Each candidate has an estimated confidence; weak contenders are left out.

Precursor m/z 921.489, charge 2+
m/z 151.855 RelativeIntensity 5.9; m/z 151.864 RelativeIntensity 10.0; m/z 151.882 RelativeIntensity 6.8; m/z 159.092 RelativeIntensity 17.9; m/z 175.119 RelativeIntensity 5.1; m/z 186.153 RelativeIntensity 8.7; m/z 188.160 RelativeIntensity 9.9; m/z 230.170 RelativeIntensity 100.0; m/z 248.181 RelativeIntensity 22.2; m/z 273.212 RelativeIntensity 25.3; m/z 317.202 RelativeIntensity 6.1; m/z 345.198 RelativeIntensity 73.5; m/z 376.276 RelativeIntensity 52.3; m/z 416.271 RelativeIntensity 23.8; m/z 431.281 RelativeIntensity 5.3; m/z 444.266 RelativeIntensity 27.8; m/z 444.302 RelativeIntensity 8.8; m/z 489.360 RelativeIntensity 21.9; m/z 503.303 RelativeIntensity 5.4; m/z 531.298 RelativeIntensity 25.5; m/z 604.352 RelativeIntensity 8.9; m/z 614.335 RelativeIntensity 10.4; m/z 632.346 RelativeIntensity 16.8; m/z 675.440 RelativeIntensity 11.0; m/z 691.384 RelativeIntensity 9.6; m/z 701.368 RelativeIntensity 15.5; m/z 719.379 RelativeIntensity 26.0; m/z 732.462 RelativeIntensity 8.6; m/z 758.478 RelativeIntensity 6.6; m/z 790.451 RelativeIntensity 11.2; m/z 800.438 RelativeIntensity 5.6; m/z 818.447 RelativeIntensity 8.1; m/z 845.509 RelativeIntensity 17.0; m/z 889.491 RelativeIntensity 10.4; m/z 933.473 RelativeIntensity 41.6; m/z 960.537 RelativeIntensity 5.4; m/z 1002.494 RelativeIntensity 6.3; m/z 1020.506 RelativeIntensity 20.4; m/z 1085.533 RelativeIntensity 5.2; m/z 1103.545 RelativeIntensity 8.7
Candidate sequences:
1. (tmt)-DVSTSVDSM(ox)WIK(tmt) (0.99)
Modified residues: a TMT 6/10/11-plex tag on the N-terminus, oxidation on M9 and a TMT 6/10/11-plex tag on K12 | Calculated monoisotopic mass: 1840.9646 Da | Cleavages seen: 11 of 11 | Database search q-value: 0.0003 | From protein: Mast/stem cell growth factor receptor (Kit, Q63116) | Position in protein: 237-248
Identified fragments:
m/z 151.855 RelativeIntensity 5.9 id none; m/z 151.864 RelativeIntensity 10.0 id none; m/z 151.882 RelativeIntensity 6.8 id none; m/z 159.092 RelativeIntensity 17.9 id Imm-W; m/z 175.119 RelativeIntensity 5.1 id none; m/z 186.153 RelativeIntensity 8.7 id none; m/z 188.160 RelativeIntensity 9.9 id none; m/z 230.170 RelativeIntensity 100.0 id tag ion; m/z 248.181 RelativeIntensity 22.2 id none; m/z 273.212 RelativeIntensity 25.3 id none; m/z 317.202 RelativeIntensity 6.1 id a1; m/z 345.198 RelativeIntensity 73.5 id b1; m/z 376.276 RelativeIntensity 52.3 id y1; m/z 416.271 RelativeIntensity 23.8 id a2; m/z 431.281 RelativeIntensity 5.3 id none; m/z 444.266 RelativeIntensity 27.8 id b2; m/z 444.302 RelativeIntensity 8.8 id none; m/z 489.360 RelativeIntensity 21.9 id y2; m/z 503.303 RelativeIntensity 5.4 id a3; m/z 531.298 RelativeIntensity 25.5 id b3; m/z 604.352 RelativeIntensity 8.9 id a4; m/z 614.335 RelativeIntensity 10.4 id b4-H2O; m/z 632.346 RelativeIntensity 16.8 id b4; m/z 675.440 RelativeIntensity 11.0 id y3; m/z 691.384 RelativeIntensity 9.6 id a5; m/z 701.368 RelativeIntensity 15.5 id b5-H2O; m/z 719.379 RelativeIntensity 26.0 id b5; m/z 732.462 RelativeIntensity 8.6 id none; m/z 758.478 RelativeIntensity 6.6 id y4-CH4SO; m/z 790.451 RelativeIntensity 11.2 id a6; m/z 800.438 RelativeIntensity 5.6 id b6-H2O; m/z 818.447 RelativeIntensity 8.1 id b6; m/z 845.509 RelativeIntensity 17.0 id y5-CH4SO; m/z 889.491 RelativeIntensity 10.4 id p-CH4SO++; m/z 933.473 RelativeIntensity 41.6 id b7; m/z 960.537 RelativeIntensity 5.4 id y6-CH4SO; m/z 1002.494 RelativeIntensity 6.3 id b8-H2O; m/z 1020.506 RelativeIntensity 20.4 id b8; m/z 1085.533 RelativeIntensity 5.2 id none; m/z 1103.545 RelativeIntensity 8.7 id b9-CH4SO

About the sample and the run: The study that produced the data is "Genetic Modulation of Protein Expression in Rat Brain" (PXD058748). Species sampled: Rattus norvegicus. Peptides were generated by digestion with trypsin. Instrument and fragmentation method: Orbitrap Fusion, HCD.